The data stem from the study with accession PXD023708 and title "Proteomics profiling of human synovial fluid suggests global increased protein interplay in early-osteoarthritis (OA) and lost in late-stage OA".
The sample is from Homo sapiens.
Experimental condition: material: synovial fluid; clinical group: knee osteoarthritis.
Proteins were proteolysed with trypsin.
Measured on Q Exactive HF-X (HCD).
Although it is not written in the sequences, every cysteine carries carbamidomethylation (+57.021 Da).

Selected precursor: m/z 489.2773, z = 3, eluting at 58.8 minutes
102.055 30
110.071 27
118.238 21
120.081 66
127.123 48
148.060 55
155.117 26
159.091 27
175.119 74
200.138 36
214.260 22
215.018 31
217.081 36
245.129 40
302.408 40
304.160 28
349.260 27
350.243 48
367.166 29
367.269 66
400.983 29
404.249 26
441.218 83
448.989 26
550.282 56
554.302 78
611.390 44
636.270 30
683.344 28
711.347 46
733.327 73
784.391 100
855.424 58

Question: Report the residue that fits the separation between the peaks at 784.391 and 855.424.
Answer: Delta = 71.033; match: alanine (A) (residue mass 71.037).

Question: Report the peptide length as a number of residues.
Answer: Peptide length = 12 residues.

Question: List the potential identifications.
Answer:
1. (+26.02)-KLVPFATELHER 0.90

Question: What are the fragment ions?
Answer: 102.055 = imm(E), 110.071 = imm(H), 120.081 = imm(F), 127.123 = a1, 155.117 = b1, 175.119 = y1, 245.129 = int(PF), 304.160 = y2, 349.260 = b3-H2O, 350.243 = b3-NH3, 367.269 = b3, 441.218 = y3, 550.282 = y9(2+), 554.302 = y4, 611.390 = b5, 683.344 = y5, 784.391 = y6, 855.424 = y7

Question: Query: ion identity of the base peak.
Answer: The peak at m/z 784.391 is y6: the last 6 residues (TELHER), charge 1+.

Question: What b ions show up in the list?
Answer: b1, b3 and b5.

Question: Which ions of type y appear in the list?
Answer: y1, y2, y3, y4, y5, y6, y7 and y9.